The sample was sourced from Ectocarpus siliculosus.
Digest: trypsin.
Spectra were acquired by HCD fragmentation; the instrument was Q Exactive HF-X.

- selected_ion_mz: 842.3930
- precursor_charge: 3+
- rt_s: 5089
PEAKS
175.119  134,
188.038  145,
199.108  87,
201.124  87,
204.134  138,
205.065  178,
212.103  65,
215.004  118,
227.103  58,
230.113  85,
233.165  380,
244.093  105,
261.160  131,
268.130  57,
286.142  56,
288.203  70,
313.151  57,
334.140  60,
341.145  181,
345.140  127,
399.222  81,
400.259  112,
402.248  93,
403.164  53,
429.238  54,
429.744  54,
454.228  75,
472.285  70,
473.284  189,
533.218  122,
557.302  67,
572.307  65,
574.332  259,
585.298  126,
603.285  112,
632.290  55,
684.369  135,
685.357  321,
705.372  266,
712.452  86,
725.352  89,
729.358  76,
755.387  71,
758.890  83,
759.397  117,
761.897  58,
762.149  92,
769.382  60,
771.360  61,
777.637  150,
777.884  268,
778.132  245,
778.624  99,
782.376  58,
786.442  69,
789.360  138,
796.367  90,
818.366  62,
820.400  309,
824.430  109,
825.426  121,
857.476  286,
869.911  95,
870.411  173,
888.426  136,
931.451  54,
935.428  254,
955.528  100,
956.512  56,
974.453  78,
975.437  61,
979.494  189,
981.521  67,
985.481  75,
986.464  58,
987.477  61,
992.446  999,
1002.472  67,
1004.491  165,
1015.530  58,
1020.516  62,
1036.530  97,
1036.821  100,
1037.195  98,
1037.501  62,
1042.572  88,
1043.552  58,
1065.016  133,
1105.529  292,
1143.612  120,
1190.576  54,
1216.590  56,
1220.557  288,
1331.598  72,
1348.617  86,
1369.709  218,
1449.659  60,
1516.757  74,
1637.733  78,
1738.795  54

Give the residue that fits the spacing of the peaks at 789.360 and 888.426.
The spacing comes out at 99.066. That corresponds to valine (V), residue mass 99.068.

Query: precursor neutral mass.
That works out to 2524.157 Da: (m/z − 1.00728) × 3.

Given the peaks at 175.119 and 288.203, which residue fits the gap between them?
Gap 113.084: leucine or isoleucine (L/I), residue mass 113.084.

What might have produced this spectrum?
GM[+15.9949]PTSLWVSTTQDLGDDMTANLR
Conf.: firm
Competing matches: none

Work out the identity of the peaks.
175.119 = y1; 288.203 = y2; 402.248 = y3; 473.284 = y4; 574.332 = y5; 705.372 = y6; 820.400 = y7; 935.428 = y8; 992.446 = y9; 1105.529 = y10; 1220.557 = y11; 1348.617 = y12; 1449.659 = y13; 1637.733 = y15; 205.065 = b2; 403.164 = b4; 603.285 = b6; 789.360 = b7; 888.426 = b8; 557.302 = y5-NH3; 1331.598 = y12-NH3; 824.430 = b8-CH4SO; 870.411 = b8-H2O; 268.130 = internal-PTS-H2O; 286.142 = internal-PTS; 345.140 = internal-TQD; 399.222 = internal-PTSL; 684.369 = internal-PTSLWV

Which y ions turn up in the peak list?
y1, y2, y3, y4, y5, y6, y7, y8, y9, y10, y11, y12, y13 and y15.

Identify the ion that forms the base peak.
That peak, m/z 992.446, is y9: the last 9 residues (GDDMTANLR), charge 1+.